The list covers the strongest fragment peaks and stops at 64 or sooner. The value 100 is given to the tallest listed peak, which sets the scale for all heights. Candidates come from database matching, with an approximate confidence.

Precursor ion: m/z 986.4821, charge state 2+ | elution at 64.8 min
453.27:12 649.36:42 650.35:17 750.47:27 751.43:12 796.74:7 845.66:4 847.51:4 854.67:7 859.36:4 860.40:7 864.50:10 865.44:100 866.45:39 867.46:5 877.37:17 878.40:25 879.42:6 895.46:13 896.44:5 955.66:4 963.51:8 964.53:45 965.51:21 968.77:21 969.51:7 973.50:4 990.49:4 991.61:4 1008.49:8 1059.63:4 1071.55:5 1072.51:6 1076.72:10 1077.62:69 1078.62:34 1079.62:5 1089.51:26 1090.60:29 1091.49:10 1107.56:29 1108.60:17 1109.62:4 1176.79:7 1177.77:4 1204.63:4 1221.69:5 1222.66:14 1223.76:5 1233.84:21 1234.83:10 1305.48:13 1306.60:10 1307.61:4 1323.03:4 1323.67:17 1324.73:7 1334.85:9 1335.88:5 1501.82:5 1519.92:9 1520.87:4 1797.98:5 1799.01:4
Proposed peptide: TYDSGNTGVLVN(+0.98)TPVMFR - good, 95%
Molecular formula: C86H134N22O29S | Calculated mass: 1970.9408 Da | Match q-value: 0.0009 | Residues whose order the peaks leave open: T1-Y2, D3-N6, P14-V15, M16-F17
Identified fragments:
* 453.27 = y3
* 649.36 = y5
* 650.35 = y5 13C
* 750.47 = y6
* 751.43 = y6 13C
* 847.51 = y7-H2O
* 854.67 = y16++
* 865.44 = y7
* 866.45 = y7 13C
* 877.37 = b9-H2O
* 878.40 = b9-NH3
* 879.42 = b9-NH3 13C
* 895.46 = b9
* 896.44 = b9 13C
* 964.53 = y8
* 965.51 = y8 13C
* 990.49 = b10-H2O
* 991.61 = b10-NH3
* 1008.49 = b10
* 1059.63 = y9-H2O
* 1077.62 = y9
* 1078.62 = y9 13C
* 1089.51 = b11-H2O
* 1090.60 = b11-NH3
* 1091.49 = b11-NH3 13C
* 1107.56 = b11
* 1108.60 = b11 13C
* 1176.79 = y10
* 1177.77 = y10 13C
* 1204.63 = b12-H2O
* 1222.66 = b12
* 1223.76 = b12 13C
* 1233.84 = y11
* 1234.83 = y11 13C
* 1323.67 = b13
* 1324.73 = b13 13C
* 1334.85 = y12
* 1335.88 = y12 13C
* 1501.82 = b15-H2O
* 1519.92 = b15
* 1520.87 = b15 13C
* 1797.98 = b17
* 1799.01 = b17 13C

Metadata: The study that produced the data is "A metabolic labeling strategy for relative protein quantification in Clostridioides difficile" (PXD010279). Sample source (organism): Clostridioides difficile 630. Sample details: strain: 630Δerm; material: cells; extract: cytosolic protein fraction; medium: brain heart infusion (BHI) complex medium; time: late exponential phase; internal standard: 15N-labelled cells grown on 15N-CDCM. enzyme=trypsin. These are CID spectra acquired on LTQ Orbitrap Velos. Fragment tolerance: 0.5 m/z.